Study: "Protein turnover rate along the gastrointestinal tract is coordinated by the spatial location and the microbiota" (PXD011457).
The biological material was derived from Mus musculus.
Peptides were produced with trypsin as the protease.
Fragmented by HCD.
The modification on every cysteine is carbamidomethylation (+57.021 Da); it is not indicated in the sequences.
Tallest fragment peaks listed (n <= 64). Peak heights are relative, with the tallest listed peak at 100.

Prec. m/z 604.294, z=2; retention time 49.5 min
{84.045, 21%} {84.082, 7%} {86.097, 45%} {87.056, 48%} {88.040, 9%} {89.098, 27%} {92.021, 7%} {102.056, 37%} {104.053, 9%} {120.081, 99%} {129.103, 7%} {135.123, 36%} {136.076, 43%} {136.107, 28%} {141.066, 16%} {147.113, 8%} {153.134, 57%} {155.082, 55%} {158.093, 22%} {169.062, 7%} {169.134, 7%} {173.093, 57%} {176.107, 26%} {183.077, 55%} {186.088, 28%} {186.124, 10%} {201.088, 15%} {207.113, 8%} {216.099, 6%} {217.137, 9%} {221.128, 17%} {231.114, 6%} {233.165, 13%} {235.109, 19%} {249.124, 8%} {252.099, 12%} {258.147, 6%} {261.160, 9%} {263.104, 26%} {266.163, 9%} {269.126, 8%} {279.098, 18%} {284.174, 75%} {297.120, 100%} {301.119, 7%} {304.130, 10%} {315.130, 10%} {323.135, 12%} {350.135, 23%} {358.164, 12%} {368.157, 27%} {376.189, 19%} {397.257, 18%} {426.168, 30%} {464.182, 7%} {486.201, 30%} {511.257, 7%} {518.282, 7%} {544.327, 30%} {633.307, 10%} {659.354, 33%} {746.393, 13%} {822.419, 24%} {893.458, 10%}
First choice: EANAYDFIMK(+6) 99%
Modified residues: a heavy SILAC label on K10
Molecular formula: C48[13C]6H80N12O17S
Calculated mass: 1206.5686 Da
Explained intensity: 76%
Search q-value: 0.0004
Neutral mass: 1206.573 Da
Order not shown by the fragments: E1-A2
Matched peaks:
{84.045, 21%}[imm(E-H2O)] {84.082, 7%}[?] {86.097, 45%}[imm(L/I)] {87.056, 48%}[imm(N)] {88.040, 9%}[imm(D)] {89.098, 27%}[?] {92.021, 7%}[?] {102.056, 37%}[a1] {104.053, 9%}[imm(M)] {120.081, 99%}[imm(F)] {129.103, 7%}[?] {135.123, 36%}[y1-H2O] {136.076, 43%}[imm(Y)] {136.107, 28%}[y1-NH3] {141.066, 16%}[?] {147.113, 8%}[?] {153.134, 57%}[y1] {155.082, 55%}[?] {158.093, 22%}[int. AN-CO] {169.062, 7%}[?] {169.134, 7%}[?] {173.093, 57%}[a2] {176.107, 26%}[?] {183.077, 55%}[b2-H2O] {186.088, 28%}[int. AN] {186.124, 10%}[?] {201.088, 15%}[b2] {207.113, 8%}[int. AY-CO] {216.099, 6%}[?] {217.137, 9%}[?] {221.128, 17%}[?] {231.114, 6%}[?] {233.165, 13%}[int. FI-CO] {235.109, 19%}[int. AY] {249.124, 8%}[?] {252.099, 12%}[?] {258.147, 6%}[?] {261.160, 9%}[int. FI] {263.104, 26%}[int. DF] {266.163, 9%}[y2-H2O] {269.126, 8%}[?] {279.098, 18%}[int. YD] {284.174, 75%}[y2] {297.120, 100%}[b3-H2O] {301.119, 7%}[?] {304.130, 10%}[?] {315.130, 10%}[b3] {323.135, 12%}[?] {350.135, 23%}[int. AYD] {358.164, 12%}[?] {368.157, 27%}[b4-H2O] {376.189, 19%}[int. DFI] {397.257, 18%}[y3] {426.168, 30%}[int. YDF] {464.182, 7%}[int. NAYD] {486.201, 30%}[?] {511.257, 7%}[?] {518.282, 7%}[?] {544.327, 30%}[y4] {633.307, 10%}[?] {659.354, 33%}[y5] {746.393, 13%}[?] {822.419, 24%}[y6] {893.458, 10%}[y7]